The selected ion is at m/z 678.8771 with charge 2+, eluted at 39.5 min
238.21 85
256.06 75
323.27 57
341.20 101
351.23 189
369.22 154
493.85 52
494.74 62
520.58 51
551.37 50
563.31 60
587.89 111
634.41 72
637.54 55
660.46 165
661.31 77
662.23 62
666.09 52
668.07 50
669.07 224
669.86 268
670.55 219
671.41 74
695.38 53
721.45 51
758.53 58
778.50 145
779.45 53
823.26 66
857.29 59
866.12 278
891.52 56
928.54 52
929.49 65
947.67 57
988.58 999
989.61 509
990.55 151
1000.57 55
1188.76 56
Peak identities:
563.31 → y5+
634.41 → y6+ +A
721.45 → y7+ +S
778.50 → y8+ +G
891.52 → y9+ +L
988.58 → y10+ +P
494.74 → y10++
1188.76 → y12+ +SL
256.06 → b3+ +PAS
369.22 → b4+ +L
238.21 → b3-H2O+
351.23 → b4-H2O+
341.20 → a4+
695.38 → a8+
669.86 → p-H2O++
779.45 → y8+ 13C
989.61 → y10+ 13C
ID: PASLPLGSASVTTR, 0.99
Mods: none
Matched intensity: 58%
Cleavages seen: 8 of 13
Precursor neutral mass: 1355.740 Da
Specificity: one end was not made by the enzyme
Residues whose order the peaks leave open: P1-A2, S10-R14

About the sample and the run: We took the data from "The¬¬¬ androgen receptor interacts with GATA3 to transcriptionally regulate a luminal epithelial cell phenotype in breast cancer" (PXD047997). The origin of the sample is Homo sapiens. Sample details: material: breast cancer cell line chromatin; extract: chromatin immunoprecipitation (RIME). Proteins were cut into peptides with trypsin. Fragmentation by CID; spectra measured on LTQ Orbitrap Velos. Fragment m/z values are accurate only to about 0.5.